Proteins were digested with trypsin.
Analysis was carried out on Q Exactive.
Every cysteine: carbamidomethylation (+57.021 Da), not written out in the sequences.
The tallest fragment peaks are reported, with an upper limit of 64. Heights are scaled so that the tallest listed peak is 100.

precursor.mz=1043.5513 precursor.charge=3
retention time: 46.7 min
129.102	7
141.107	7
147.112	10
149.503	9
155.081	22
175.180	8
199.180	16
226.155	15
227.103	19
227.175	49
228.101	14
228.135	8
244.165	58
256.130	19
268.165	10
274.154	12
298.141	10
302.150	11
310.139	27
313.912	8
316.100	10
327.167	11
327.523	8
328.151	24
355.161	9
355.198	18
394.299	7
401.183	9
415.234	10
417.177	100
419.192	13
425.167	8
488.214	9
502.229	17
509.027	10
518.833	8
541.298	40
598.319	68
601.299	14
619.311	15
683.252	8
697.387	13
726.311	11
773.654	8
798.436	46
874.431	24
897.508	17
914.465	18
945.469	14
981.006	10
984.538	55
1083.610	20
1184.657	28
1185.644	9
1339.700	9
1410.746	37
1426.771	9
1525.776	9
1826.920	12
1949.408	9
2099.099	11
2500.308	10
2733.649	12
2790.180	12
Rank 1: LLLPGTYTVTATAPGFDPETVSVTVGPAEPK [90%]
Modified residues: none
Precursor mass error: -0.3 ppm
Intensity explained: 70%
Bonds covered: 14 of 30
Stretches of unproven order: L3-A13, P14-F16, P18-E19, P27-E29
Marked peaks: y1-18 at 129.102; y1 at 147.112; internal PG at 155.081; a2 at 199.180; y2-18 at 226.155; internal PE at 227.103; b2 at 227.175; y2 at 244.165; internal PGT at 256.130; internal LPG at 268.165; internal PAE at 298.141; internal PGF at 302.150; internal PET-18 at 310.139; internal TAPG at 327.167; internal PET at 328.151; internal GPAE at 355.161; y3-18 at 355.198; internal PGFD at 417.177; internal PGTY at 419.192; y5 at 541.298; y6 at 598.319; internal PGTYTV at 619.311; y7 at 697.387; y8 at 798.436; y9 at 897.508; y10 at 984.538; y11 at 1083.610; y12 at 1184.657; y14 at 1410.746; y15 at 1525.776; y18 at 1826.920